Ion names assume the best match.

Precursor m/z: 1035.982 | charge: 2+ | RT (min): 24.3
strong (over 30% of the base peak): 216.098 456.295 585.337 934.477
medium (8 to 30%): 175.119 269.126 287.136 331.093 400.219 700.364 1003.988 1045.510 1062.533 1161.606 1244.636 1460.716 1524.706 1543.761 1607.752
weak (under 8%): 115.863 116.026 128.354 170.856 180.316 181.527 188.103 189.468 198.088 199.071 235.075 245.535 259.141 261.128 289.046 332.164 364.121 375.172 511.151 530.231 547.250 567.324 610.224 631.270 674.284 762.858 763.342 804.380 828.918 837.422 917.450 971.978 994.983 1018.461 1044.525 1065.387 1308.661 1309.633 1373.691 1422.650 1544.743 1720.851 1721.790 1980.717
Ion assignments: 175.119 is y1; 456.295 is y4; 585.337 is y5; 700.364 is y6; 837.422 is y7; 934.477 is y8; 1062.533 is y9; 1161.606 is y10; 1524.706 is y13; 762.858 is y13++; 216.098 is b2; 287.136 is b3; 400.219 is b4; 547.250 is b5; 567.324 is y5-H2O; 917.450 is y8-NH3; 1044.525 is y9-H2O; 1045.510 is y9-NH3; 1244.636 is y11-CH4SO; 1373.691 is y12-CH4SO; 1460.716 is y13-CH4SO; 1607.752 is y14-CH4SO; 198.088 is b2-H2O; 199.071 is b2-NH3; 269.126 is b3-H2O; 530.231 is b5-NH3; 188.103 is a2; 259.141 is a3; 1003.988 is parent-CH4SO++; 235.075 is internal-M(ox)S; 261.128 is internal-IM(ox); 332.164 is internal-AIM(ox); 375.172 is internal-M(ox)VQ; 511.151 is internal-M(ox)SEM(ox)
Plausible peptides:
  NTAIM(ox)SEM(ox)VQPHDEPAIR	99%
Mods: oxidation on M5 and oxidation on M8; Cleavages seen: 12 of 17; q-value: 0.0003; From protein: Nucleosome assembly protein NAP-1 (Nap1, Q24150); Position in protein: 156-173; Organism: Drosophila melanogaster; Neutral mass: 2069.949 Da; Stretches of unproven order: N1-T2, S6-M8, P15-I17

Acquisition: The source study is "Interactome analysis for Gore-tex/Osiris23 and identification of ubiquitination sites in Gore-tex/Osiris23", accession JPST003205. The specimen is from Drosophila melanogaster. Recorded for this sample: strain: Schneider 2 (S2) cells; material: cultured cells; medium: Sf-900II serum-free medium. The proteins had been digested by trypsin.